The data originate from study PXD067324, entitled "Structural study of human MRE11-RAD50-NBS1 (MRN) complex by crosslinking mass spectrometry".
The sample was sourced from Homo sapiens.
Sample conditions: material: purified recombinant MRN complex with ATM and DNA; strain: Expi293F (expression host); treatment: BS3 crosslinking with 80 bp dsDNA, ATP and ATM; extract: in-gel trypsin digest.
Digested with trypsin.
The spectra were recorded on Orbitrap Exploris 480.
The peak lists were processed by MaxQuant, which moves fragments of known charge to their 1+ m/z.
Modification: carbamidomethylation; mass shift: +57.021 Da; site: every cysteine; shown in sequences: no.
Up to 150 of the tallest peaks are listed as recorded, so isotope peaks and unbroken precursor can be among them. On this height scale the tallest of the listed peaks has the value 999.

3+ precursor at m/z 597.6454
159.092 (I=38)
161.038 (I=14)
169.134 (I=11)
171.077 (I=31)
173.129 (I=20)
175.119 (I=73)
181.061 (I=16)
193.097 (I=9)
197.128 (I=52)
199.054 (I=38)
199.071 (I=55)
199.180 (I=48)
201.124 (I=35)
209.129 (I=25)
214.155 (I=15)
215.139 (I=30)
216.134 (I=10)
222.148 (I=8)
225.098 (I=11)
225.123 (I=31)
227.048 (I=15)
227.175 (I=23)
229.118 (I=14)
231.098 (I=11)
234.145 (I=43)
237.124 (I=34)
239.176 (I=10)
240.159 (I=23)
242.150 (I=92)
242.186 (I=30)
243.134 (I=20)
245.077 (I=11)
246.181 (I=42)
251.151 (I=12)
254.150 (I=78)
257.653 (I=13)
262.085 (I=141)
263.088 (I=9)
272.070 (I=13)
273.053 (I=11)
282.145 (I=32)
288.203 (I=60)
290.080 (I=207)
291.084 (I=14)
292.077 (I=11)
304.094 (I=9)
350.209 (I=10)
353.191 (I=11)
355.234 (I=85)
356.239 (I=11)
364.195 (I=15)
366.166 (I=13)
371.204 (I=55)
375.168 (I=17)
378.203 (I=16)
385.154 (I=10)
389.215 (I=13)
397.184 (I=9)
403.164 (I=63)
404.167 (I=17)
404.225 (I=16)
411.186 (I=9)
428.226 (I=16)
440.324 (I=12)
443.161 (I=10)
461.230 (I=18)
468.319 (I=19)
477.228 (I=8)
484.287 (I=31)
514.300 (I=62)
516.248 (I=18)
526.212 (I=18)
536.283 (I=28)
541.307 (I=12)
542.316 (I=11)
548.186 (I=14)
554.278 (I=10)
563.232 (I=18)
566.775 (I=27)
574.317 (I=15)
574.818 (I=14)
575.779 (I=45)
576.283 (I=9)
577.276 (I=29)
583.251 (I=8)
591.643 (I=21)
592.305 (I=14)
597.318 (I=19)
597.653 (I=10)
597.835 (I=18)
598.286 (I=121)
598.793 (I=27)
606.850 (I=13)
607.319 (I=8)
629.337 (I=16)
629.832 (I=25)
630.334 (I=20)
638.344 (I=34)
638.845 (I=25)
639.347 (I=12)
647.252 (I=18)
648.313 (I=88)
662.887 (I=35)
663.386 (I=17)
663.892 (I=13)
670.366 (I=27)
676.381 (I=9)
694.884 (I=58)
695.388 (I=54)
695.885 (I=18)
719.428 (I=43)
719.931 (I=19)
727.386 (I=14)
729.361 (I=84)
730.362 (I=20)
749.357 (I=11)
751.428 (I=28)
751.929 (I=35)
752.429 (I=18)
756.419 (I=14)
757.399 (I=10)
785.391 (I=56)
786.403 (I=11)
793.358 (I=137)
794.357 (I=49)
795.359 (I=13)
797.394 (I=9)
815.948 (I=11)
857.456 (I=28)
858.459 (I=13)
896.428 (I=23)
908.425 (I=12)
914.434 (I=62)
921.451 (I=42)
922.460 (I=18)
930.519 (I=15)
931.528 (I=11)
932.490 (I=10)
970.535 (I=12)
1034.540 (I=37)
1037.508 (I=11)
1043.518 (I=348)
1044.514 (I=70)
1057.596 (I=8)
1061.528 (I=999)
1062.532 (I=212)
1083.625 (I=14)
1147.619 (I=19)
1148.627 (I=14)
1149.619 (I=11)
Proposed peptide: CEILQLLKPM[Oxidation]CE[Methyl]VK
Confidence: 85%
Alternatives: anything else (confidence 15%)
Modifications: oxidation on M10 and methylation on E12 | Calculated monoisotopic mass: 1789.9140 Da | Precursor error: +0.2 ppm | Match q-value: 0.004 | Source protein: Serine-protein kinase ATM (ATM, Q13315) | Organism: Homo sapiens | Observed mass: 1789.914 Da | Stretches of unproven order: P9-E12, V13-K14
Fragment ions: 246.181 y2 +VK, 793.358 y6, 397.184 y6++, 921.451 y7 +K, 461.230 y7++, 1034.540 y8 +L, 1147.619 y9 +L, 574.317 y9++, 638.344 y10++ +Q, 694.884 y11++ +L, 751.428 y12++ +I, 815.948 y13++ +E, 290.080 b2 +CE, 403.164 b3 +I, 516.248 b4 +L, 729.361 y6-CH4SO, 857.456 y7-CH4SO, 970.535 y8-CH4SO, 1083.625 y9-CH4SO, 542.316 y9-CH4SO++, 629.337 y10-H2O++, 629.832 y10-NH3++, 662.887 y11-CH4SO++, 719.428 y12-CH4SO++, 272.070 b2-H2O, 385.154 b3-H2O, 262.085 a2, 375.168 a3, 591.643 p-H2O+++, 355.234 int(ILQ), 468.319 int(ILQL), 548.186 int(PM[Oxidation]CE[Methyl]), 647.252 int(PM[Oxidation]CE[Methyl]V), 263.088 a2 isotope, 291.084 b2 isotope, 356.239 int(ILQ) isotope, 404.167 b3 isotope, 574.818 y9++ isotope, 630.334 y10-NH3++ isotope, 638.845 y10++ isotope, 639.347 y10++ 2nd isotope, 663.386 y11-CH4SO++ isotope, 663.892 y11-CH4SO++ 2nd isotope, 695.388 y11++ isotope, 695.885 y11++ 2nd isotope, 719.931 y12-CH4SO++ isotope, 730.362 y6-CH4SO isotope, 751.929 y12++ isotope, 752.429 y12++ 2nd isotope, 794.357 y6 isotope, 795.359 y6 2nd isotope, 858.459 y7-CH4SO isotope, 922.460 y7 isotope, 1148.627 y9 isotope